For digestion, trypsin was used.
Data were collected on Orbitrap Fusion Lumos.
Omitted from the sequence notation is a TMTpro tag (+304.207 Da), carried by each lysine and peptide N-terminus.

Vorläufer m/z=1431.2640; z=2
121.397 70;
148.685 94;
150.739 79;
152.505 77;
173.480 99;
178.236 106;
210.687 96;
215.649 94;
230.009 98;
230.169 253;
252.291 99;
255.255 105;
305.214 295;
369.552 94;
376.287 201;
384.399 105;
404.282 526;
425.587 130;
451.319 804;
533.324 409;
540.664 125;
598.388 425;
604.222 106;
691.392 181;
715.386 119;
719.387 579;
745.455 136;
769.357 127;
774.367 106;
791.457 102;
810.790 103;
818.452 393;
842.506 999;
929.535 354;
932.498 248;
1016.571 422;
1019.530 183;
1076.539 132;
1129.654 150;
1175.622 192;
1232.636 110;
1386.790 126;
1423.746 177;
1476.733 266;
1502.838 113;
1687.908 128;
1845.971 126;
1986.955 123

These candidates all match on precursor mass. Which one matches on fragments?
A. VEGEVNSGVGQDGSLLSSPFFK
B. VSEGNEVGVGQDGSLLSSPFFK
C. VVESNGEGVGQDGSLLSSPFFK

The peptide is VEGEVNSGVGQDGSLLSSPFFK (A).

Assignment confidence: 99%
Annotated peaks: whole tag = 305.214, a(1) = 376.287, b(1) = 404.282, y(1) = 451.319, b(2) = 533.324, y(2) = 598.388, a(4) = 691.392, b(4) = 719.387, y(3) = 745.455, b(5) = 818.452, y(4) = 842.506, y(5) = 929.535, b(6) = 932.498, y(6) = 1016.571, b(7) = 1019.530, y(7) = 1129.654, b(9) = 1175.622, b(10) = 1232.636, y(10) = 1386.790